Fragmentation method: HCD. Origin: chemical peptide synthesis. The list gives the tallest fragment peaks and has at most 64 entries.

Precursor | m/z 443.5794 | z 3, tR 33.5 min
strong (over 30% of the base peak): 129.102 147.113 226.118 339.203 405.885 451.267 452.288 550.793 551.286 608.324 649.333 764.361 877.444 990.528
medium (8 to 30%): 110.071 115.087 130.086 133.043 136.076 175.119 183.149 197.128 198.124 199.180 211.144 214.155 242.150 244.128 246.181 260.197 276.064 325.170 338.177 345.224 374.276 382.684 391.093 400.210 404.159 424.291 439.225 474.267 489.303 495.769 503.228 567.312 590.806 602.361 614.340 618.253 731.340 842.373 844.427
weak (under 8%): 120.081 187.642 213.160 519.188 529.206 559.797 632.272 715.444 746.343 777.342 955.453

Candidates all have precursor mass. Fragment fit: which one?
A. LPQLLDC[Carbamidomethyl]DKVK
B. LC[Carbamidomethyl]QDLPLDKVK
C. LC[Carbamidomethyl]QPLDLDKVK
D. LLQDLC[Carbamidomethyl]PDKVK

A. The matched b and y ions number 19 for A, 7 for B, 7 for C and 7 for D.

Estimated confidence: 0.99
Matched peaks: y10+++ (405.885); PQ internal (226.118); y1-H2O (129.102); y6 (764.361); y9-NH3++ (551.286); b3 (339.203); y7 (877.444); y1 (147.113); y9-H2O++ (550.793); y5 (649.333); y8 (990.528); y10++ (608.324); b4 (452.288); y1-NH3 (130.086); y3 (374.276); PQLLD internal (567.312); a2 (183.149); y5++ (325.170); PQ-CO internal (198.124); y8++ (495.769); y4 (489.303); QL-CO internal (214.155); y2 (246.181); y7++ (439.225); y6++ (382.684); b2 (211.144); immonium C(cam) (133.043); DC[Carbamidomethyl] internal (276.064); C[Carbamidomethyl]DKV internal (503.228); C[Carbamidomethyl]DK internal (404.159); DC[Carbamidomethyl]D internal (391.093); DK internal (244.128); a4 (424.291); QL internal (242.150); y9++ (559.797); y6-H2O (746.343); DC[Carbamidomethyl]DK internal (519.188); y3++ (187.642); b8 (955.453)
Apparently also in the isolation window: HSLLYLKEIGR [z=3] - y1 (175.119); y3 (345.224); b4 (451.267); y4 (474.267); y5 (602.361); y6 (715.444)